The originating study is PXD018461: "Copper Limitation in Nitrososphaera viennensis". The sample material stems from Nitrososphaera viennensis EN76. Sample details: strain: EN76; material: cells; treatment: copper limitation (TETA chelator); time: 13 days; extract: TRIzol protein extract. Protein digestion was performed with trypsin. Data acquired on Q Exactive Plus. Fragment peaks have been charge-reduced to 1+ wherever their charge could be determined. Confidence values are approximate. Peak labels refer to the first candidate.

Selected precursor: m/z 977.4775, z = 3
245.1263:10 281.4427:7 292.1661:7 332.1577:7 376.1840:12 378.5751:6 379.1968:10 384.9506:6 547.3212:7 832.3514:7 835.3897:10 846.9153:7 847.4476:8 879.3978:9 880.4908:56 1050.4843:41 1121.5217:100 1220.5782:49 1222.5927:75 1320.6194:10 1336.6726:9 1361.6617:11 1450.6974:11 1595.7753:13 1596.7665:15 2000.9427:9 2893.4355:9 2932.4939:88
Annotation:
1050.4843  y9
1222.5927  y11 +TA
1450.6974  y13 +DI
292.1661  b2 +KY
379.1968  b3 +S
879.3978  b8
1121.5217  b10 +EL
1220.5782  b11 +V
1595.7753  b14 +FLD
846.9153  y15-H2O^2
1596.7665  b14 isotope
Putative peptide: KYSEQGADELVFLDITASQQGRDTMK
P(correct): 90%
Other possibilities: none close
Modified residues: none; Theoretical neutral mass: 2929.4128 Da; Precursor error: -0.7 ppm; Share of listed intensity explained: 55%; Cleavages seen: 9 of 25; From protein: Imidazole glycerol phosphate synthase subunit HisF (hisF, A0A060HT02); Position in protein: 39-64; Taxon: Nitrososphaera viennensis; Neutral mass: 2929.411 Da